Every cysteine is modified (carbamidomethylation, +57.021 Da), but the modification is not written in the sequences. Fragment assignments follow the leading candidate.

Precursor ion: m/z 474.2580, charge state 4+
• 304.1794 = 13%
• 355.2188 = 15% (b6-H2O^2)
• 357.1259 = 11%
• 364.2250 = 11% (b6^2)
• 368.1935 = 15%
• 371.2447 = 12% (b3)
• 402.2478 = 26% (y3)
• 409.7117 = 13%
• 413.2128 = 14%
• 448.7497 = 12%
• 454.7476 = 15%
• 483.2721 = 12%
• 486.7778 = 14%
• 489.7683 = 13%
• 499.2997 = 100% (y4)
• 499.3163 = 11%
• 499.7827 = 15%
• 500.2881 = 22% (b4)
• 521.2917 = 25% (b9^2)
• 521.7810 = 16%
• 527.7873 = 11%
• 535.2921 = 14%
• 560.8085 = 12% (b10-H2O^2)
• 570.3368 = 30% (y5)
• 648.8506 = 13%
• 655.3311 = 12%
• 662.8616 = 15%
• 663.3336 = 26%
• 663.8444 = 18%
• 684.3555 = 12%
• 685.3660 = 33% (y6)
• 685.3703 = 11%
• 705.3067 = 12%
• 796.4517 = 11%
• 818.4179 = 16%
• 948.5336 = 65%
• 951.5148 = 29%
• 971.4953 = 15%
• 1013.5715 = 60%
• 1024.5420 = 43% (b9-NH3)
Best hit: IRTEKVENAPADAPNIR (prob. 99%)
Modifications: none
Precursor error: -2.1 ppm
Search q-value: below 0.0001
Precursor neutral mass: 1893.003 Da

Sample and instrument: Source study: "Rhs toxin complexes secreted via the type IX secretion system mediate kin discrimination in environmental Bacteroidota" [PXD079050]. Source organism: Chryseobacterium nematophagum. Cleaved with trypsin. Recorded on timsTOF HT.